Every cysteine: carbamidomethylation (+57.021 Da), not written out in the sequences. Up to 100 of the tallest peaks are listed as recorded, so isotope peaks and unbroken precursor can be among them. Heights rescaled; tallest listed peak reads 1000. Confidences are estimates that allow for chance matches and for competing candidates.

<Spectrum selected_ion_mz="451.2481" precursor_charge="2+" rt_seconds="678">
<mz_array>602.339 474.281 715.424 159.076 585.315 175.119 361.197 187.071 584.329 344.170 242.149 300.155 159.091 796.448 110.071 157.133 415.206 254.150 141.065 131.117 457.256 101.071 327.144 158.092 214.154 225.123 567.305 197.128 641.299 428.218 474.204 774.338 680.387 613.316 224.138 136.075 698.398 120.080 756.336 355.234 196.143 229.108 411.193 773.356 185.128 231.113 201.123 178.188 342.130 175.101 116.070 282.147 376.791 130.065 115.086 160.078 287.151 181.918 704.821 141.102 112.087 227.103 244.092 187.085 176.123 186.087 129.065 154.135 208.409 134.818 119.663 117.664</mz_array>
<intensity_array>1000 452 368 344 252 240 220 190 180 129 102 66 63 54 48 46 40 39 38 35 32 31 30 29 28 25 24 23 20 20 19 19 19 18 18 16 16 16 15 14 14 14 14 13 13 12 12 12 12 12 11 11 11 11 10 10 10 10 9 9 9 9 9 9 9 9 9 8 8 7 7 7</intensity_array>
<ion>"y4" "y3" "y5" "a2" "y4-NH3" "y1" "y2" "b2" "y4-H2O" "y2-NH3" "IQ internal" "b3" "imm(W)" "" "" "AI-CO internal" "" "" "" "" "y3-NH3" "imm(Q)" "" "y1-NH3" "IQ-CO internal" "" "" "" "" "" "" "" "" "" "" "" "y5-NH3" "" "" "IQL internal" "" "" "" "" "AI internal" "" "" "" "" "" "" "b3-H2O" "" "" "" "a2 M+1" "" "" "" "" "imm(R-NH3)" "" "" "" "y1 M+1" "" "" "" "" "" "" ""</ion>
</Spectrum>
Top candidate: DAIQLWR [99%]
Chemical formula: C41H64N12O11; Theoretical neutral mass: 900.4818 Da; Explained intensity: 83%; Precursor neutral mass: 900.482 Da; Residues the ladder does not order: D1-A2

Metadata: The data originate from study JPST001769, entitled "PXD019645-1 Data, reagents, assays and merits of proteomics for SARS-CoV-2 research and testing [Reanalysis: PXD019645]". Protein digestion was performed with trypsin. Measured on Orbitrap Fusion Lumos.